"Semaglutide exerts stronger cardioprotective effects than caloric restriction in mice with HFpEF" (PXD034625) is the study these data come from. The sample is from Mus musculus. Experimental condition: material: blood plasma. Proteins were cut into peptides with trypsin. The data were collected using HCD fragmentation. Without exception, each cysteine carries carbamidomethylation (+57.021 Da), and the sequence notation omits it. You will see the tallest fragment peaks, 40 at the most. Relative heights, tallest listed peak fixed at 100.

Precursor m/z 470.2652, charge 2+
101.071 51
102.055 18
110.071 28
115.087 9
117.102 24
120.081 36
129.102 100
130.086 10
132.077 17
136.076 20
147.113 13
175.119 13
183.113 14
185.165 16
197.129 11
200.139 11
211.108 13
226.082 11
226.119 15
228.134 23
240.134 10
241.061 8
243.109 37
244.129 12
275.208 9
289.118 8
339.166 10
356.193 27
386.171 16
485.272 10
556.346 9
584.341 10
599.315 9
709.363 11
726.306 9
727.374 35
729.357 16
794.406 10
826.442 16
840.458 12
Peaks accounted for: 147.113 = y1, 244.129 = y2, 485.272 = y4, 599.315 = y5, 228.134 = b2, 129.102 = y1-H2O, 130.086 = y1-NH3, 226.119 = y2-H2O, 211.108 = b2-NH3, 101.071 = a1, 200.139 = a2, 339.166 = internal QID(-18.01), 356.193 = internal LNQ
Shortlist:
1) QVLNQID(-18.01)K (prob. 90%)
Mods: dehydration on D7; Chemical formula: C41H70N12O13; Monoisotopic mass: 938.5185 Da; Matched intensity: 41%; Bond coverage: 5 of 7; From protein: Alpha-2-HS-glycoprotein (Ahsg, P29699); Order not shown by the fragments: Q1-V2, Q5-I6